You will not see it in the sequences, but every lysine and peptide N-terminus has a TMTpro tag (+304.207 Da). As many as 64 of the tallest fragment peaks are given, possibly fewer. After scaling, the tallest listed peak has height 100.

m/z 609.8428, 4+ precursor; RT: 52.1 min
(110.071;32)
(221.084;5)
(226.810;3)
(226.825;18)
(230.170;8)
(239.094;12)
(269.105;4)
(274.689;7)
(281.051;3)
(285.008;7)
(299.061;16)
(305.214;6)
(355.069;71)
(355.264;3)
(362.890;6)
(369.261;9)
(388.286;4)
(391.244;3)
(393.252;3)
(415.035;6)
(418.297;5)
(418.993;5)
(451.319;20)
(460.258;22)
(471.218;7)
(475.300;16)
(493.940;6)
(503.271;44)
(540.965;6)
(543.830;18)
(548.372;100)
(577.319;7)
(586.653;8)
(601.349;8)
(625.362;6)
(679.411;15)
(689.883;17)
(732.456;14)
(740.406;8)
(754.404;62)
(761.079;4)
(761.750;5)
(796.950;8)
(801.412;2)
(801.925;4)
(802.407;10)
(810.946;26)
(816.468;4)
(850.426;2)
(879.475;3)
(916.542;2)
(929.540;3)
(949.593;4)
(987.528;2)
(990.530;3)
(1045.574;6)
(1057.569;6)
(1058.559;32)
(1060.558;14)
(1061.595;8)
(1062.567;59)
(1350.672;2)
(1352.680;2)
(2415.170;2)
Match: KPDHYEEIHMPK, 99%
PTMs: only the fixed ones; Elemental formula: C92[13C]21H177N21[15N]6O29S; Calculated mass: 2435.3453 Da; Error: -1.3 ppm; Precursor neutral mass: 2435.342 Da; Order not fixed by the main ion series: P2-D3
Explained peaks: {"y_1": 451.319, "y_2": 548.372, "y_2++": 274.689, "y_3": 679.411, "y_4": 816.468, "y_11++": 850.426, "b_1++": 369.261, "b_3": 949.593, "b_3++": 475.300, "b_4++": 543.830, "b_4+++": 362.890, "b_5++": 625.362, "b_6++": 689.883, "b_6+++": 460.258, "b_7++": 754.404, "b_7+++": 503.271, "b_8++": 810.946, "b_8+++": 540.965, "b_9++": 879.475, "b_9+++": 586.653, "internal HM": 269.105, "immonium H": 110.071, "whole tag": 305.214}

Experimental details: Protease for the digest: trypsin. Instrument | Orbitrap Fusion Lumos.